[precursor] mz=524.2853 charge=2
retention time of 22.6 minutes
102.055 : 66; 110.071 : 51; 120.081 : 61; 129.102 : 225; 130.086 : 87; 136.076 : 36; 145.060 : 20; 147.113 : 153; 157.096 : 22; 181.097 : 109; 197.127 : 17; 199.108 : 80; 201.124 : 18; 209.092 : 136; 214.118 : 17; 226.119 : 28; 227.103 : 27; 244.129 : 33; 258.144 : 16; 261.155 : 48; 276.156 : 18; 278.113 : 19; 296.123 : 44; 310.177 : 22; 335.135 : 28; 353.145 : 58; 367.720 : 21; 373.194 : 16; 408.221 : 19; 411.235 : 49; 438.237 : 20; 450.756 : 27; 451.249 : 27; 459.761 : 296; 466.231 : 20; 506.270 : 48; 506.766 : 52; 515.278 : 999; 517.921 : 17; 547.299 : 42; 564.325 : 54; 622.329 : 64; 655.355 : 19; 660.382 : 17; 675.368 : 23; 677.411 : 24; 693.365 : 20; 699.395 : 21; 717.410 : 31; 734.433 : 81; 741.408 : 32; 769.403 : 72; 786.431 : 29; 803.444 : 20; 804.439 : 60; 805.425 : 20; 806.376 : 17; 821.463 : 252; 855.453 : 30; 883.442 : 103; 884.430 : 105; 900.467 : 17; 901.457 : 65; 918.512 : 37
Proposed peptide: EPSGLRFNK - 99%
Theoretical neutral mass: 1046.5509 Da; Precursor mass error: +4.9 ppm; Explained intensity: 82%; From protein: Glutaminase kidney isoform, mitochondrial (GLS, O94925); Residues: 312-320; Order not fixed by the main ion series: none
Matched peaks: 102.055 -> a1, 120.081 -> imm F, 129.102 -> y1-H2O, 130.086 -> y1-NH3, 145.060 -> int SG, 147.113 -> y1, 199.108 -> a2, 209.092 -> b2-H2O, 227.103 -> b2, 244.129 -> y2-NH3, 258.144 -> int SGL, 261.155 -> y2, 296.123 -> b3-H2O, 353.145 -> b4-H2O, 367.720 -> y6++, 408.221 -> y3, 411.235 -> y7++, 450.756 -> y8-H2O++, 451.249 -> y8-NH3++, 459.761 -> y8++, 466.231 -> b5-H2O, 515.278 -> parent-H2O++, 547.299 -> y4-NH3, 564.325 -> y4, 622.329 -> b6-H2O, 660.382 -> y5-NH3, 677.411 -> y5, 717.410 -> y6-NH3, 734.433 -> y6, 769.403 -> b7-H2O, 803.444 -> y7-H2O, 804.439 -> y7-NH3, 821.463 -> y7, 883.442 -> b8-H2O, 884.430 -> b8-NH3, 901.457 -> b8, 918.512 -> y8

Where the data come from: The sample was sourced from Homo sapiens. Proteins were subjected to digestion with trypsin. MS/MS fragmentation: HCD.